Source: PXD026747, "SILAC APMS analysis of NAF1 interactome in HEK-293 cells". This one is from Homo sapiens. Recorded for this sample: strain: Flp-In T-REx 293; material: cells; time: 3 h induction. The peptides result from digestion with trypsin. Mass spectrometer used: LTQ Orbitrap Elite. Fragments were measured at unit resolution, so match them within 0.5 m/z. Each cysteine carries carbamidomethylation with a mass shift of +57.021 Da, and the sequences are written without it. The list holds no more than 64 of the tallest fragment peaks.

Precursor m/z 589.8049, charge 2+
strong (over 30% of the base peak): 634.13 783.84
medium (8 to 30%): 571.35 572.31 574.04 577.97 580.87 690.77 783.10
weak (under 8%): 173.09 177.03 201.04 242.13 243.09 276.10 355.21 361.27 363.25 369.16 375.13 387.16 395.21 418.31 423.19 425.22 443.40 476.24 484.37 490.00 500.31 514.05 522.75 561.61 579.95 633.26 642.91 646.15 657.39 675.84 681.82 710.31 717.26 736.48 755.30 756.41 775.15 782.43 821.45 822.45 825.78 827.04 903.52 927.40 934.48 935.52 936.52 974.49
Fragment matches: 657.39 -> y5, 903.52 -> y7 +FV, 974.49 -> y8 +A, 276.10 -> b3 +GFA, 423.19 -> b4 +F, 633.26 -> b6-H2O, 580.87 -> precursor-H2O++
Peptide matches:
#1 GFAFVEFETK(+4)	0.90
Modifications: a SILAC label on K10; Calculated mass: 1177.5957 Da; Mass error: -0.4 ppm; Share of listed intensity explained: 7%; Cleavages seen: 4 of 9; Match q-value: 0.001; Taxon: Homo sapiens